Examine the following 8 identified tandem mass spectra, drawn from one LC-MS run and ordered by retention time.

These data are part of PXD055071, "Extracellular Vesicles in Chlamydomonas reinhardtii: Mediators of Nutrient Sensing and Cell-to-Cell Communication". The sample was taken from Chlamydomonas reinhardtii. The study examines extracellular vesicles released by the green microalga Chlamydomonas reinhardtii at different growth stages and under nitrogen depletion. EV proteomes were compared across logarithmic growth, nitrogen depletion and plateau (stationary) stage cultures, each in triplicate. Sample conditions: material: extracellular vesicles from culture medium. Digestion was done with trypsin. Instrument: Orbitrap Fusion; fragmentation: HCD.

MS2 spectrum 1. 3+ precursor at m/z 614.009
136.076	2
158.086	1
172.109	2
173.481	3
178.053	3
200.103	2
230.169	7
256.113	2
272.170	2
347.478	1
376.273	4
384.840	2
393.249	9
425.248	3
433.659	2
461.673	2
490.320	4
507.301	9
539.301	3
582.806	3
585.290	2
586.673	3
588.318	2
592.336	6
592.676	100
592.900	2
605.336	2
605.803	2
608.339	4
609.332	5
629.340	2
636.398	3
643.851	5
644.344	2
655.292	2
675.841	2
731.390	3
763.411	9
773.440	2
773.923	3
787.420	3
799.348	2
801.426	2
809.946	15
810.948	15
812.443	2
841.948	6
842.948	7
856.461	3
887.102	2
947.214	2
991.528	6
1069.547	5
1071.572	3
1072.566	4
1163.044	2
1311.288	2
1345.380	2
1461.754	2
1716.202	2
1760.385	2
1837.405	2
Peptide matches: {"(+229.16)-M(+15.99)K(+229.16)DLDGTDNK(+229.16)": "very likely"}
Theoretical neutral mass: 1839.0016 Da | Residues the ladder does not order: M1-D3, L4-D5, G6-T7
Matched peaks: 230.169 = whole tag, 376.273 = y1, 425.248 = b3++, 490.320 = y2, 539.301 = b5++, 588.318 = y3-NH3, 592.676 = parent-CH4SO+++, 605.336 = y3, 608.339 = parent-NH3+++, 609.332 = b7-H2O++, 675.841 = b8++, 763.411 = y5, 991.528 = y7

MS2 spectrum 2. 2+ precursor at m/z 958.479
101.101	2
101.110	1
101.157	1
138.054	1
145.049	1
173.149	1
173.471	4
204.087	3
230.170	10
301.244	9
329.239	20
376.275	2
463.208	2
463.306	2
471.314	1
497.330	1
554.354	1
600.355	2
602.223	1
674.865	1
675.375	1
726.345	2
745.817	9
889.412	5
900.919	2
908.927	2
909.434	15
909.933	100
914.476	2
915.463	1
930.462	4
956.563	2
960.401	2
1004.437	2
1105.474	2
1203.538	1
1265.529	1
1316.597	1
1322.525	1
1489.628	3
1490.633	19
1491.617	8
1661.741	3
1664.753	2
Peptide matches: {"(+229.16)-VAAELTAAPGGGGGDQC(+57.02)R": "very likely"}
Theoretical neutral mass: 1914.9421 Da | Protein match: AAA+ ATPase domain-containing protein (CHLRE_17g747247v5, A0A2K3CS49) | Protein's organism: Chlamydomonas reinhardtii | Residues the ladder does not order: L5-A8, P9-D15, Q16-R18
Matched peaks: 230.170 = whole tag, 301.244 = a1, 329.239 = b1, 463.208 = y3, 471.314 = b3, 600.355 = b4, 956.563 = b8, 960.401 = y10, 1316.597 = y14

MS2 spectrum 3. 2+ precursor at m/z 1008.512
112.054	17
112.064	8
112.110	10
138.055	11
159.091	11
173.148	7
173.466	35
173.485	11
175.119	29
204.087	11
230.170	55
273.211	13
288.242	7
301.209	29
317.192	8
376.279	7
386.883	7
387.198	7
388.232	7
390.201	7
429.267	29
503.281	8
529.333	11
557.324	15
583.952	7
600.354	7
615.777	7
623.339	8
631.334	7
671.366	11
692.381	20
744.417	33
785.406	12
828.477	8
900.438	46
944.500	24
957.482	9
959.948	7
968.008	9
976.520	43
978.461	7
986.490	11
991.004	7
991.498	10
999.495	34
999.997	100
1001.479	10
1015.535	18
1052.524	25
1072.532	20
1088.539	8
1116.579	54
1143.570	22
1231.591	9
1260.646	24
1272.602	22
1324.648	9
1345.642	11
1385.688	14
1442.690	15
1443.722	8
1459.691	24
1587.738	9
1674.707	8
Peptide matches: {"(+229.16)-AQQNNDTAAELGWAAAR": "near certain"}
Theoretical neutral mass: 2015.0024 Da | Protein match: ADP-ribosylglycohydrolase (CHLRE_11g477950v5, A0A2K3D8I0) | Protein's organism: Chlamydomonas reinhardtii | Residues the ladder does not order: none
Matched peaks: 159.091 = immonium W, 175.119 = y1, 230.170 = whole tag, 273.211 = a1, 301.209 = b1, 317.192 = y3, 388.232 = y4, 429.267 = b2, 529.333 = a3, 557.324 = b3, 631.334 = y6, 671.366 = b4, 744.417 = y7, 785.406 = b5, 900.438 = b6, 944.500 = y9, 999.495 = parent-H2O++, 999.997 = parent-NH3++, 1001.479 = b7, 1015.535 = y10, 1072.532 = b8, 1116.579 = y11, 1143.570 = b9, 1231.591 = y12, 1272.602 = b10, 1345.642 = y13, 1385.688 = b11, 1442.690 = b12, 1459.691 = y14, 1587.738 = y15

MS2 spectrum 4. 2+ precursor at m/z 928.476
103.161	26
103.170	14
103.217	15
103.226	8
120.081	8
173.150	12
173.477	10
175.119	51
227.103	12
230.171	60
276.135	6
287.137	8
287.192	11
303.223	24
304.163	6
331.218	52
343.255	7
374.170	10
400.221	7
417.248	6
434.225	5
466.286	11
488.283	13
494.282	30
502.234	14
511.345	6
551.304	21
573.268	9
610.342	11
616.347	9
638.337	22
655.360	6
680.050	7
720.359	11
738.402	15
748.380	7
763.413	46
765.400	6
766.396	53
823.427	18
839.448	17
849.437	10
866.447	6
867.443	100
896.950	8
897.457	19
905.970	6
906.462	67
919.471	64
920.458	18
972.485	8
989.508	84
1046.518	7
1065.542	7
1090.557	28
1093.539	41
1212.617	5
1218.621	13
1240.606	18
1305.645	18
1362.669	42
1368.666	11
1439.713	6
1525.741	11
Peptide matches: {"(+229.16)-TYGSQTPEFQALER": "near certain"}
Theoretical neutral mass: 1854.9315 Da | Protein match: Polycystin cation channel PKD1/PKD2 domain-containing protein (CHLRE_13g569550v5, A0A2K3CZJ6) | Protein's organism: Chlamydomonas reinhardtii | Residues the ladder does not order: P7-E8
Matched peaks: 120.081 = immonium F, 175.119 = y1, 227.103 = PE internal, 230.171 = whole tag, 276.135 = FQ internal, 287.137 = y2-NH3, 303.223 = a1, 304.163 = y2, 331.218 = b1, 374.170 = PEF internal, 400.221 = y3-NH3, 417.248 = y3, 466.286 = a2, 488.283 = y4, 494.282 = b2, 502.234 = PEFQ internal, 551.304 = b3, 573.268 = PEFQA internal, 610.342 = a4, 616.347 = y5, 638.337 = b4, 738.402 = a5, 748.380 = b5-H2O, 763.413 = y6, 766.396 = b5, 839.448 = a6, 849.437 = b6-H2O, 867.443 = b6, 919.471 = parent-H2O++, 972.485 = y8-NH3, 989.508 = y8, 1065.542 = a8, 1090.557 = y9, 1093.539 = b8, 1212.617 = a9, 1218.621 = y10, 1240.606 = b9, 1305.645 = y11, 1362.669 = y12, 1368.666 = b10, 1439.713 = b11, 1525.741 = y13

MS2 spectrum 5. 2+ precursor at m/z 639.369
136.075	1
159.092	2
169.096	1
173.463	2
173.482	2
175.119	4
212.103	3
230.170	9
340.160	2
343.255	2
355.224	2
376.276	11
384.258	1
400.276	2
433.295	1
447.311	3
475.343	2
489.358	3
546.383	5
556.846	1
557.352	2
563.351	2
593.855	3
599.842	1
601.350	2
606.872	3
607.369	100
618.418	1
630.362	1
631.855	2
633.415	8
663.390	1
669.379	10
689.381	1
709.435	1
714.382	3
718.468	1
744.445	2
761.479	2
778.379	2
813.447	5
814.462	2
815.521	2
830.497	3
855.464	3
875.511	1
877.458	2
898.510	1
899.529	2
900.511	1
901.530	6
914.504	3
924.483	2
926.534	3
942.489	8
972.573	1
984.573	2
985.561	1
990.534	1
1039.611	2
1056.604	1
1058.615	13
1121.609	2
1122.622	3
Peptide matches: {"(+229.16)-M(+15.99)AGMAAVLLR": "very likely"}
Theoretical neutral mass: 1276.7198 Da | Residues the ladder does not order: G3-A6, V7-L8
Matched peaks: 175.119 = y1, 230.170 = whole tag, 384.258 = y3-NH3, 607.369 = parent-CH4SO++, 630.362 = parent-H2O++, 714.382 = b6-CH4SO, 778.379 = b6, 813.447 = b7-CH4SO, 830.497 = y8, 901.530 = y9, 926.534 = b8-CH4SO, 990.534 = b8

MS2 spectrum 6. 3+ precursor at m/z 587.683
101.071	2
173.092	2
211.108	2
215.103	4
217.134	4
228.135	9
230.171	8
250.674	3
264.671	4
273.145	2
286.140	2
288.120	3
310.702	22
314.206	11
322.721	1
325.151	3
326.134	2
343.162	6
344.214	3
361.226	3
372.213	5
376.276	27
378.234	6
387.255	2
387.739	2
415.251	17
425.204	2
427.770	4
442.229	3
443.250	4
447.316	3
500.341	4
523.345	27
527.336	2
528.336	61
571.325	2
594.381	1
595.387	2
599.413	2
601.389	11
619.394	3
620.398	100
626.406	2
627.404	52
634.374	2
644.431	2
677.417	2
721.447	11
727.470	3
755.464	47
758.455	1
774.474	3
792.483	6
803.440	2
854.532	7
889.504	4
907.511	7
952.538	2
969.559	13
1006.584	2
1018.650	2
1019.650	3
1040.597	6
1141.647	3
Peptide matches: {"(+229.16)-NAIVQVDATPFK(+229.16)": "near certain"}
Theoretical neutral mass: 1760.0238 Da | Protein match: 40S ribosomal protein S8 (CHLRE_06g272800v5, A8HVQ1) | Protein's organism: Chlamydomonas reinhardtii | Residues the ladder does not order: none
Matched peaks: 101.071 = immonium Q, 173.092 = AT internal, 215.103 = VD internal, 228.135 = VQ internal, 230.171 = whole tag, 286.140 = VDA internal, 288.120 = DAT internal, 310.702 = y3++, 343.162 = QVD internal, 344.214 = b1, 361.226 = y4++, 376.276 = y1, 387.255 = a2, 387.739 = y5-H2O++, 415.251 = b2, 442.229 = VQVD internal, 500.341 = a3, 523.345 = y2, 528.336 = b3, 599.413 = a4, 620.398 = y3, 627.404 = b4, 721.447 = y4, 727.470 = a5, 755.464 = b5, 774.474 = y5-H2O, 792.483 = y5, 854.532 = b6, 889.504 = y6-H2O, 907.511 = y6, 952.538 = b7-NH3, 969.559 = b7, 1006.584 = y7, 1040.597 = b8, 1141.647 = b9

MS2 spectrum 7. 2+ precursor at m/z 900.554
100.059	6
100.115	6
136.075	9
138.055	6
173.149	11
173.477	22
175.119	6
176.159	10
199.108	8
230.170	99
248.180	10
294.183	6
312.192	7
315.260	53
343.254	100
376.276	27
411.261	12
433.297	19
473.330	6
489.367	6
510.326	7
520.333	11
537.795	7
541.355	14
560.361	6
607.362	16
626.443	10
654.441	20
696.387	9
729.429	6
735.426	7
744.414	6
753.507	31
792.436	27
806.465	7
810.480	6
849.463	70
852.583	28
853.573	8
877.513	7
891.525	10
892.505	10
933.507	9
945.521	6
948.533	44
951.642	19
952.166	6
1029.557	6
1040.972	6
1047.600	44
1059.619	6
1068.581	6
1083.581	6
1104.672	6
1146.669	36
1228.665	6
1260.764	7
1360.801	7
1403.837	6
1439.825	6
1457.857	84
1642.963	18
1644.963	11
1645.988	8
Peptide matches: {"(+229.16)-LPTIVVVGGQSSGK(+229.16)": "near certain"}
Theoretical neutral mass: 1799.0922 Da | Protein match: Dynamin-related GTPase (CHLRE_05g245950v5, A0A2K3DS62) | Protein's organism: Chlamydomonas reinhardtii | Residues the ladder does not order: none
Matched peaks: 199.108 = PT internal, 230.170 = whole tag, 294.183 = PTI-H2O internal, 312.192 = PTI internal, 315.260 = a1, 343.254 = b1, 376.276 = y1, 411.261 = PTIV internal, 433.297 = y2, 510.326 = PTIVV internal, 520.333 = y3, 541.355 = b3, 607.362 = y4, 626.443 = a4, 654.441 = b4, 729.429 = y13++, 735.426 = y5, 753.507 = b5, 792.436 = y6, 849.463 = y7, 852.583 = b6, 948.533 = y8, 951.642 = b7, 1047.600 = y9, 1146.669 = y10, 1360.801 = y12, 1457.857 = y13

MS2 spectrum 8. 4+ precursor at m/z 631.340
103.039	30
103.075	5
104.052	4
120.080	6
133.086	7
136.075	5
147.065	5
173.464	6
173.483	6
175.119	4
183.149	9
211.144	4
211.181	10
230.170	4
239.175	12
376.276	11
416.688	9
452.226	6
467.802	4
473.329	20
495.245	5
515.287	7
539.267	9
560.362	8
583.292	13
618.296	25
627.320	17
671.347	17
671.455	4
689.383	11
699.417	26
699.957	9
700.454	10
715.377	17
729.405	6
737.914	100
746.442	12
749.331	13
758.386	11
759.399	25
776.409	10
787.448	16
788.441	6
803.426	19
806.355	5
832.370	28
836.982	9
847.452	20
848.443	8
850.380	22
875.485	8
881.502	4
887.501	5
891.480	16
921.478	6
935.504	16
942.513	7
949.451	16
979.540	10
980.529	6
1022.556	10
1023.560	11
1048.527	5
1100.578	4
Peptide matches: {"(+229.16)-ASDDMTVVPLFFRDPVQISR": "very likely"}
Theoretical neutral mass: 2521.3202 Da | Protein match: Uncharacterized protein (CHLRE_02g077850v5, A0A2K3E0A7) | Protein's organism: Chlamydomonas reinhardtii | Residues the ladder does not order: A1-D4, L10-D14, P15-S19
Matched peaks: 104.052 = immonium M, 120.080 = immonium F, 175.119 = y1, 230.170 = whole tag, 618.296 = b4, 689.383 = y11++, 699.417 = y6, 729.405 = y12-NH3++, 737.914 = y12++, 749.331 = b5, 776.409 = PLFFRD internal, 787.448 = y13++, 832.370 = b6-H2O, 836.982 = y14++, 850.380 = b6, 887.501 = y15++, 949.451 = b7, 1048.527 = b8, 1100.578 = y9-NH3